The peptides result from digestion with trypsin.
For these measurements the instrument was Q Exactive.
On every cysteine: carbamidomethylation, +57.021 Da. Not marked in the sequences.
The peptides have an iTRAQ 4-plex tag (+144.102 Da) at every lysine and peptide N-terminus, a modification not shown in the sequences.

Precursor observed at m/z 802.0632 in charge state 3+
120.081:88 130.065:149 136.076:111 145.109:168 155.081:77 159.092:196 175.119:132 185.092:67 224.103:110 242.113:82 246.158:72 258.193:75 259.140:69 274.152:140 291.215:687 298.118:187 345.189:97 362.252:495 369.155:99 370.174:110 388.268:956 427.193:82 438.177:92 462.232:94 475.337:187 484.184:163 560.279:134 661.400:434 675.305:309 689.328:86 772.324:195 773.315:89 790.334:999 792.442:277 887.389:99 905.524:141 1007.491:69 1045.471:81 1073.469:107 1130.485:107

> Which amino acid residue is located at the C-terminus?
Lysine, i.e. K.

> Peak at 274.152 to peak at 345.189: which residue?
The separation is 71.037, consistent with alanine (A) at residue mass 71.037.

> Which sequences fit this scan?
EATNDDPWGPSGQLMGEIAK
Assignment confidence: 99%
Alternatives: none close

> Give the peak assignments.
ion	m/z
cleaved tag	145.109
internal GP	155.081
imm W	159.092
internal PS	185.092
internal GPS-H2O	224.103
internal GPS	242.113
a1	246.158
b1	274.152
y1	291.215
b2	345.189
y2	362.252
internal PSGQ	370.174
y3	475.337
b4	560.279
y5	661.400
b5	675.305
b6-H2O	772.324
b6	790.334
y6	792.442
b7	887.389
y7	905.524
a8	1045.471
b8	1073.469
b9	1130.485

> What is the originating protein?
Clathrin interactor 1 (Clint1, Q99KN9), residues 38 to 57.